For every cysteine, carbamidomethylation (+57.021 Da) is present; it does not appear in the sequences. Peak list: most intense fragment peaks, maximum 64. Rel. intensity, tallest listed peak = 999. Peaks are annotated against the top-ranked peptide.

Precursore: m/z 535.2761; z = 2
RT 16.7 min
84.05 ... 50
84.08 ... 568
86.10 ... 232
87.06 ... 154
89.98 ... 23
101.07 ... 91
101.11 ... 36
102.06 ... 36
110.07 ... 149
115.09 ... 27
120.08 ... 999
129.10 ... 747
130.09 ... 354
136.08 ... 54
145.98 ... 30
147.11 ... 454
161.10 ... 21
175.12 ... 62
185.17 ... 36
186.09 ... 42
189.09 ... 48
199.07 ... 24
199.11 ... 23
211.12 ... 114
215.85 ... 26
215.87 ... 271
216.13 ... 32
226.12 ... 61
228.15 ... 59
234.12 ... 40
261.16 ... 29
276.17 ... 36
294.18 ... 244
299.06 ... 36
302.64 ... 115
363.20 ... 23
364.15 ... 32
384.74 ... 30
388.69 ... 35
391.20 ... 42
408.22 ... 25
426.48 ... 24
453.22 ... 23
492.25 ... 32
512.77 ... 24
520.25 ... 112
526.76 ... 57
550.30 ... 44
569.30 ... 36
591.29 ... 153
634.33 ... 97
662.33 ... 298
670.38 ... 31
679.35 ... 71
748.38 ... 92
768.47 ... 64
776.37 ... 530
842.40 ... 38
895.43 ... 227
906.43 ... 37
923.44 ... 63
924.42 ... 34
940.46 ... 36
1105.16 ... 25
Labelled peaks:
  84.05 immonium E-H2O
  84.08 immonium K-NH3
  87.06 immonium N
  101.11 immonium K
  102.06 immonium E
  120.08 immonium F
  129.10 y1-H2O
  130.09 y1-NH3
  136.08 immonium Y
  147.11 y1
  186.09 internal-AN
  211.12 b2-NH3
  228.15 b2
  276.17 y2-H2O
  294.18 y2
  364.15 internal-YEA
  388.69 b7^2
  408.22 y3
  453.22 b8-H2O^2
  520.25 b4
  526.76 precursor-NH3^2
  550.30 y5
  591.29 b5
  634.33 a6
  662.33 b6
  679.35 y6
  748.38 a7
  776.37 b7
  842.40 y7
  923.44 b8
Candidate: ARYEAANFK, probability 99%
Mods: none | Chemical formula: C48H72N14O14 | Calculated mass: 1068.5352 Da | Precursor mass error: +2.2 ppm | Share of listed intensity explained: 73% | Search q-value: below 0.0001 | From protein: Proteasome subunit alpha type-6 (EmuJ_000877400, A0A068YCY5) | Organism: Echinococcus multilocularis | Neutral mass: 1068.538 Da | Stretches of unproven order: A1-R2

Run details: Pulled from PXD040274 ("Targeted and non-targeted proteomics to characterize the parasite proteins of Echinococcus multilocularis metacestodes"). The sample derives from Echinococcus multilocularis. Experimental condition: material: metacestode vesicle tissue; method: nanoLC C18, Q Exactive, data-dependent label-free. Digestion was done with trypsin. The fragments were produced by HCD.